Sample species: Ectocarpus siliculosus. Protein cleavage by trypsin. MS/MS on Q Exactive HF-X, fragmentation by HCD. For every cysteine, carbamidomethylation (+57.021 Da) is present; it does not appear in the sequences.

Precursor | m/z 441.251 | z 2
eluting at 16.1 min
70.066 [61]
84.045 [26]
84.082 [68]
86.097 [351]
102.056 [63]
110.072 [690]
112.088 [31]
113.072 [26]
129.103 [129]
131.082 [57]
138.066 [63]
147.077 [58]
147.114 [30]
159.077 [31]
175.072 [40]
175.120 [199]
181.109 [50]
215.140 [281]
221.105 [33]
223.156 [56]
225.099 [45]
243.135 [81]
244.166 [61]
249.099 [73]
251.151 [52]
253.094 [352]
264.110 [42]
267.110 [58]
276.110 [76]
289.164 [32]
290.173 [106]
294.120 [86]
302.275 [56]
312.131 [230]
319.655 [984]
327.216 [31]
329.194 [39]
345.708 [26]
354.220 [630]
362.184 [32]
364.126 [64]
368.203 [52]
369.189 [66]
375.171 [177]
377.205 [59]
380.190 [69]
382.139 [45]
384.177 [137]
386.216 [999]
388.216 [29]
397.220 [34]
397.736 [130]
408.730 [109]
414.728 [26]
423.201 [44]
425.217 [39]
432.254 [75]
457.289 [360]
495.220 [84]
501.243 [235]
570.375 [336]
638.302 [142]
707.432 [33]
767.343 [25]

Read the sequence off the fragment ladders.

Since the precursor at m/z 441.251 has charge 2+, its neutral mass is 880.487 Da.

y ladder as read from the C-terminus, with water plus a proton (19.018) as the base:
y1 147.114: +128.096 = K
y2 244.166: +97.052 = P
y4 457.289: +213.123 = a gap, perhaps G + R, or N + V
y5 570.375: +113.086 = L/I
y6 707.432: +137.057 = H
Spacing between the final y ion and MH+: 174.06 = a mass that would fit S + S

Reading from the N-terminal end, the b series starts at a proton (1.007):
b2 175.072: +174.065 = a mass that would fit S + S
b3 312.131: +137.059 = H
b4 425.217: +113.086 = L/I

So far the sequence reads [174.065 Da]HL[213.123 Da]PK, with masses in place of the unread parts. I and L are not distinguished.

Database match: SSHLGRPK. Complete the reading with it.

174.065: SS, 174.064 by calculation
213.123: GR, 213.123 by calculation
The whole peptide comes to 880.488 Da, against 880.487 measured.

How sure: firm
Interpreted peaks: 110.072 Imm-H; 354.220 y6^2; 457.289 y4; 86.097 Imm-L/I; 570.375 y5; 312.131 b3; 397.736 y7^2; 129.103 y1-H2O; 294.120 b3-H2O; 84.082 Imm-K-NH3; 244.166 y2; 70.066 Imm-P; 147.077 a2; 368.203 b7^2; 175.072 b2; 425.217 b4; 397.220 a4; 707.432 y6; 112.088 Imm-R-NH3; 327.216 internal LGR; 147.114 y1; 345.708 y6-NH3^2